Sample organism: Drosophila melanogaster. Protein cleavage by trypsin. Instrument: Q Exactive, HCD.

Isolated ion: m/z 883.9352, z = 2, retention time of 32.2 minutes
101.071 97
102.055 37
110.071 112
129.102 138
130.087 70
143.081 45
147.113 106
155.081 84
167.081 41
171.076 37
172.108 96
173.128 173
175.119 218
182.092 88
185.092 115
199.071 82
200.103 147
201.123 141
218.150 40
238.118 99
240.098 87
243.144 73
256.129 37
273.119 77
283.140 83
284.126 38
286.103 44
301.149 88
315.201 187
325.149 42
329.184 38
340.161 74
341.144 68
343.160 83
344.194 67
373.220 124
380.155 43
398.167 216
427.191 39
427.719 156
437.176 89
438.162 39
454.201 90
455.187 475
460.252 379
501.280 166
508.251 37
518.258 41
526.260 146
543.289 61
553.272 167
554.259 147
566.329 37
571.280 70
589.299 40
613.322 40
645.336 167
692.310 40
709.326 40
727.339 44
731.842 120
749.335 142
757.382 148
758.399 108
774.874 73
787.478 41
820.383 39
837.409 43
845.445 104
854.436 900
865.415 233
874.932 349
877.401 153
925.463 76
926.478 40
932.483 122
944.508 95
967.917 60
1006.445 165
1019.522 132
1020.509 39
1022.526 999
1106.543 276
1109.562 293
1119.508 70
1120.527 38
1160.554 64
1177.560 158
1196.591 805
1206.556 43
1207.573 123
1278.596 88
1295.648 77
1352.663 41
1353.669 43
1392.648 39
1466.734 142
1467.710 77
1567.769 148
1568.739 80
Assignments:
y1: 175.119
y3: 373.220
y4: 460.252
y5: 589.299
y7: 757.382
y8: 854.436
y9: 925.463
y10: 1022.526
y11: 1109.562
y12: 1196.591
y13: 1295.648
y14: 1352.663
y16: 1466.734
y17: 1567.769
b2: 200.103
b3: 301.149
b7: 571.280
y8-NH3: 837.409
b2-H2O: 182.092
b3-H2O: 283.140
b3-NH3: 284.126
b4-H2O: 340.161
b4-NH3: 341.144
b5-NH3: 398.167
b6-H2O: 454.201
b6-NH3: 455.187
b7-H2O: 553.272
b7-NH3: 554.259
b9-H2O: 727.339
b14-H2O: 1160.554
a1: 101.071
a2: 172.108
a7: 543.289
p-H2O++: 874.932
int. SP-H2O: 167.081
int. SP: 185.092
int. SPA-H2O: 238.118
int. SPA: 256.129
int. TGGG: 273.119
int. SSPA: 343.160
E immonium: 102.055
y14 isotope: 1353.669
Proposed sequence: QATGGGVSSPAPPAESPTR
P(correct): 0.99
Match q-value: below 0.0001
Measured neutral mass: 1765.856 Da